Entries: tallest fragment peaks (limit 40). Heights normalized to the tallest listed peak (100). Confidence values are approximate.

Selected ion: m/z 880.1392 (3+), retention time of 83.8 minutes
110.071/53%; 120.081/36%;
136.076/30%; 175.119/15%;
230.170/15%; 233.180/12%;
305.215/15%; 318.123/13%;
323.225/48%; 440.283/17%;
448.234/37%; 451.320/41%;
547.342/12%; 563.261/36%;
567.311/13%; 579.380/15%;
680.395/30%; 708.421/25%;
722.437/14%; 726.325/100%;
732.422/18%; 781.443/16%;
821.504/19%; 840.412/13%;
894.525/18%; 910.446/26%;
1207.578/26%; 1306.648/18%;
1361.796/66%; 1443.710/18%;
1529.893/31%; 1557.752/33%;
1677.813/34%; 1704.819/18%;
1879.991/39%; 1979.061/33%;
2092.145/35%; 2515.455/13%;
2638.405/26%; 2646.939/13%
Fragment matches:
ion	m/z
y1+ +K(+304.21)	451.320
y2+ +Q	579.380
y3+ +E	708.421
y4+ +L	821.504
b2+ +(+304.21)-DF	567.311
b3+ +L	680.395
b8+	1207.578
b9+ +V	1306.648
b10+ +H	1443.710
b11+ +N	1557.752
b12+ +F	1704.819
p+	2638.405
imm H	110.071
imm F	120.081
tag ion	305.215
Putative peptide: (+304.21)-DFLPEGEDVHNFLLEQK(+304.21)
Probability correct: 99%
Also possible: none close
Modifications: a TMTpro tag on the N-terminus and a TMTpro tag on K17
Chemical formula: C108[13C]14H186N24[15N]4O36
Mass error: +0.8 ppm
Explained intensity: 35%
Species: Rattus norvegicus
Neutral mass: 2637.396 Da
Order taken from the database: D1-F2, P4-D8

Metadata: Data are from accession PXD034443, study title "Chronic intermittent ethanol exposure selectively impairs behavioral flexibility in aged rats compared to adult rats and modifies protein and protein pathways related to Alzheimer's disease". Species of origin: Rattus norvegicus. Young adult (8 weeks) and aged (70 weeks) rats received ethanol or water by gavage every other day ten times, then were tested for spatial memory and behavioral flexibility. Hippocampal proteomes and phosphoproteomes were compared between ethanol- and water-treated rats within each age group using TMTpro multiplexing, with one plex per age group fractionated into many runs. The sample: material: hippocampus; time: aged (70 weeks old at start); tmt mix: ethanol gavage and water gavage rats; fraction: 21. Protease for the digest: trypsin. Instrument used: Q Exactive HF.